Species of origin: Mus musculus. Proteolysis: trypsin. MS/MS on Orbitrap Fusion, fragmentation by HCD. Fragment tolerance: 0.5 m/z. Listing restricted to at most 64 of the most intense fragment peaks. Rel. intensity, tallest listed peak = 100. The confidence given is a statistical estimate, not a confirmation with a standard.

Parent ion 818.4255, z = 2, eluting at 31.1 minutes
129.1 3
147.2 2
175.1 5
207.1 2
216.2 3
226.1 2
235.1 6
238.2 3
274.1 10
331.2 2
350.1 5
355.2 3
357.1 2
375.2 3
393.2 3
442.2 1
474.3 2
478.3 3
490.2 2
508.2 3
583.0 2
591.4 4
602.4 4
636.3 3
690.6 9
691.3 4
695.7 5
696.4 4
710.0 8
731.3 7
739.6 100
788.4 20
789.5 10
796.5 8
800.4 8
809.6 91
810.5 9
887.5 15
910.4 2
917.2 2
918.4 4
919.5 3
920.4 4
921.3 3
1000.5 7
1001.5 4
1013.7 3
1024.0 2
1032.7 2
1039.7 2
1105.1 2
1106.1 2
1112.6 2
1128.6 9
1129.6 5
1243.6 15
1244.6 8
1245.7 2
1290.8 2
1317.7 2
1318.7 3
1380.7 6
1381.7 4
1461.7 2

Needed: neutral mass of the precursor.
The m/z less the proton mass (1.00728), all multiplied by 2, is 1634.836 Da.

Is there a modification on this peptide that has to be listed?
No, there is none to report.

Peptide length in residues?
15 amino acid residues.

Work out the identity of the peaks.
y1 (175.1), b3-H2O (238.2), y2 (274.1), y3-H2O (355.2), b4 (393.2), y4 (474.3), b5-H2O (490.2), b5 (508.2), y5 (602.4), b6 (636.3), y12²⁺ (690.6), y13²⁺ (739.6), y7 (788.4), y7 M+1 (789.5), precursor-H2O²⁺ (809.6), y8 (887.5), y9 (1000.5), y9 M+1 (1001.5), y10 (1128.6), y10 M+1 (1129.6), y11 (1243.6), y11 M+1 (1244.6), y12 (1380.7), y12 M+1 (1381.7), b14 (1461.7)

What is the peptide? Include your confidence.
GTPHDQLVGEQTVVR (prob. 99%)

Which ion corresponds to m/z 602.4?
That's y5 at m/z 602.4, in other words the last 5 residues (QTVVR), charge 1+.

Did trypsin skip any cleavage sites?
No site was missed.

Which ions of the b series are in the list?
b4, b5, b6 and b14.